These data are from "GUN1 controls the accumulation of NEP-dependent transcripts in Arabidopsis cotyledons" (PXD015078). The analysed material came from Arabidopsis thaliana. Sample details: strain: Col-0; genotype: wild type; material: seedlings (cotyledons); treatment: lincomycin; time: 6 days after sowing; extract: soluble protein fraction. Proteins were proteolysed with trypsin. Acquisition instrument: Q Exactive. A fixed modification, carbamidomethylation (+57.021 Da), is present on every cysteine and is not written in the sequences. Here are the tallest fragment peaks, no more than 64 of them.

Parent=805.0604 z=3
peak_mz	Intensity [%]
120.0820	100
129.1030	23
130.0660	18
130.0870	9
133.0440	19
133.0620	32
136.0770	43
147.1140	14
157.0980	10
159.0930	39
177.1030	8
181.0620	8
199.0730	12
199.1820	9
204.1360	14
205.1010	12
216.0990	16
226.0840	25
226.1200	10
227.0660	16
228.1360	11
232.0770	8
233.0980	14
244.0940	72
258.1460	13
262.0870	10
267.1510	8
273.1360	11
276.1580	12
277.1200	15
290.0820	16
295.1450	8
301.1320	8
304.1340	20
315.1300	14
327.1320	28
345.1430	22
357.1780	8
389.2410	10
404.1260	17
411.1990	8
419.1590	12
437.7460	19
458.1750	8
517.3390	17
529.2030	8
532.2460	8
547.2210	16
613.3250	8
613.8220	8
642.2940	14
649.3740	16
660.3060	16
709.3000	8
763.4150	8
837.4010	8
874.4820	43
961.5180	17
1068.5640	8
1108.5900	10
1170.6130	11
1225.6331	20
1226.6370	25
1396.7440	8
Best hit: DGYTLYCTALFFSPQGQFLGK, 0.90
Molecular formula: C113H161N25O32S; Precursor mass error: +5.5 ppm; Matched intensity: 33%; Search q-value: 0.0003; Order taken from the database: D1-F11, P14-Q15, G16-L19
Matched peaks:
  120.0820 F immonium
  129.1030 y1-H2O
  130.0870 y1-NH3
  133.0440 C(cam) immonium
  136.0770 Y immonium
  147.1140 y1
  204.1360 y2
  411.1990 int(PQGQ)
  419.1590 b4-H2O
  437.7460 y8^2
  532.2460 b5-H2O
  649.3740 y6
  874.4820 y8
  961.5180 y9
  1108.5900 y10